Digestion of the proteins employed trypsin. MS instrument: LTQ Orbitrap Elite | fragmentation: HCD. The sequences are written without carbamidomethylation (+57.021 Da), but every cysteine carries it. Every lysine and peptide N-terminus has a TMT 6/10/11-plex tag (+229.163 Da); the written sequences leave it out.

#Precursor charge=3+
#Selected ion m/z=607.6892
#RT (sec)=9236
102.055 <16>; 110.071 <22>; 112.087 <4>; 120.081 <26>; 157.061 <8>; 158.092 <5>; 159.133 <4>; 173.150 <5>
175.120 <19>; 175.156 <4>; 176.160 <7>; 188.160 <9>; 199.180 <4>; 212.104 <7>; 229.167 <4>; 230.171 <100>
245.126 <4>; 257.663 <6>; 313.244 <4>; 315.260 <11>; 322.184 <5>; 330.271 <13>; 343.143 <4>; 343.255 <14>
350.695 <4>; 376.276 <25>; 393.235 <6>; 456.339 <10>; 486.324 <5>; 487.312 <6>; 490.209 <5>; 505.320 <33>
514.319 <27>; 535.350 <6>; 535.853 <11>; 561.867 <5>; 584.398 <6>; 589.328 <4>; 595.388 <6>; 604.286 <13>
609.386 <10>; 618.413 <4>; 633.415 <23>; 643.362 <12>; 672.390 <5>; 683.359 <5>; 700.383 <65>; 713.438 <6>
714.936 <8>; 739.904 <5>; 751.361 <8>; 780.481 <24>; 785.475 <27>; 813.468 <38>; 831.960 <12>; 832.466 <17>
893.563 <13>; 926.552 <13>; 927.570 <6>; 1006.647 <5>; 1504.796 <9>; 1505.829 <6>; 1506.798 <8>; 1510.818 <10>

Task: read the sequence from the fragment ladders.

The 3+ precursor ion, m/z 607.6892, has neutral mass 1820.046 Da.

y fragments, read from the C-terminus, starting with one water and one proton (19.018):
y1 175.120: +156.102 = R
y(n) 604.286: +429.166 = a gap (residues unknown)
y(n) 751.361: +147.075 = F
Remaining mass between the last y ion and MH+: 1069.69 = a gap (residues unknown)

b ions read from the N-terminal end; the starting point is a proton (1.007):
b1 343.255: +342.248 = L/I with the terminal +229.16
b2 456.339: +113.084 = L/I
b3 584.398: +128.059 = Q
b4 713.438: +129.040 = E

The complement of y 751.361 lies 357.26 from b 713.438: K(+229.16)

Sequence with mass gaps: LLQEKF{429.166}R. I and L are not distinguished.

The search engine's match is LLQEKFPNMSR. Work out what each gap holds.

PNMS weighs 429.168, for the gap of 429.166.
Total: 1820.038 Da calculated, 1820.046 Da from the precursor.

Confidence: very strong, 99%
Peaks accounted for:
  102.06 Imm-E
  112.09 Imm-R-NH3
  120.08 Imm-F
  158.09 y(1)-NH3
  175.12 y(1)
  230.17 whole tag
  245.13 y(2)-NH3
  315.26 a(1)
  343.14 int. PNM
  343.26 b(1)
  456.34 b(2)
  490.21 y(4)-NH3
  535.85 b(5) 2+
  584.40 b(3)
  604.29 y(5)
  609.39 b(6) 2+
  683.36 y(9) 2+
  713.44 b(4)
  714.94 b(8) 2+
  739.90 y(10) 2+
  751.36 y(6)